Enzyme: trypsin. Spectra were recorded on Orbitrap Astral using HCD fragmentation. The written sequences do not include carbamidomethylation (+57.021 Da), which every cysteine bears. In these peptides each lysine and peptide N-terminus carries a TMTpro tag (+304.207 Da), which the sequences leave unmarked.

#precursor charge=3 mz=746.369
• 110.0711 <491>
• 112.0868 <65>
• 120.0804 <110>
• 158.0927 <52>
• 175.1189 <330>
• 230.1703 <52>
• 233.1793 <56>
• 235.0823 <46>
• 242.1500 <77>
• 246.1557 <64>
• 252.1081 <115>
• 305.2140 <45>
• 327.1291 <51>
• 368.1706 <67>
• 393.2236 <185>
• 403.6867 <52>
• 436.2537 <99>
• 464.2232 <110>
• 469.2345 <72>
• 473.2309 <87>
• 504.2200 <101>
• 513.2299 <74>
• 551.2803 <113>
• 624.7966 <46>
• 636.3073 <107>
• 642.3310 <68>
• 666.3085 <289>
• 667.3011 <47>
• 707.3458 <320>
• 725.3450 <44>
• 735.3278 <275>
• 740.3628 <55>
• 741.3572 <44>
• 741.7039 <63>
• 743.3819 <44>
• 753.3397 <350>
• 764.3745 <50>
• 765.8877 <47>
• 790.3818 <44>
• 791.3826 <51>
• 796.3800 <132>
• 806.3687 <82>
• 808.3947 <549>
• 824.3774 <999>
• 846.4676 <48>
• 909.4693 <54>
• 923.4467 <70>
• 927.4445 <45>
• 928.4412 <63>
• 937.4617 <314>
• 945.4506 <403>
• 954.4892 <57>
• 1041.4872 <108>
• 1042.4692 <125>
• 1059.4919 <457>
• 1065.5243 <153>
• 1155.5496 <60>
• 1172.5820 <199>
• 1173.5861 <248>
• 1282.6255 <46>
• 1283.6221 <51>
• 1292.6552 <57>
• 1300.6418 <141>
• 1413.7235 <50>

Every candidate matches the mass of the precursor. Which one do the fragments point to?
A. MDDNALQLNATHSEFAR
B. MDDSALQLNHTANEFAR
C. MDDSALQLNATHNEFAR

Final answer: B, MDDSALQLNHTANEFAR. Compare the matched b and y ions: 6 for A, 21 for B and 18 for C.

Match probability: 99%
Marked peaks:
immonium H 110.0711
immonium R-NH3 112.0868
immonium F 120.0804
y1-NH3 158.0927
y1 175.1189
int(LQ) 242.1500
y2 246.1557
int(NH) 252.1081
intact tag 305.2140
y3 393.2236
b1 436.2537
y8-H2O++ 464.2232
y8++ 473.2309
b2 551.2803
y5 636.3073
b3 666.3085
y6 707.3458
a4 725.3450
b4-H2O 735.3278
p-H2O+++ 740.3628
b4 753.3397
b11++ 765.8877
y7-H2O 790.3818
a5 796.3800
b5-H2O 806.3687
y7 808.3947
b5 824.3774
a6 909.4693
y8-H2O 927.4445
b6 937.4617
y8 945.4506
y9-H2O 1041.4872
y9-NH3 1042.4692
y9 1059.4919
b7 1065.5243
y10-NH3 1155.5496
y10 1172.5820
y10 M+1 1173.5861
y11-H2O 1282.6255
y11-NH3 1283.6221
b9 1292.6552
y11 1300.6418
y12 1413.7235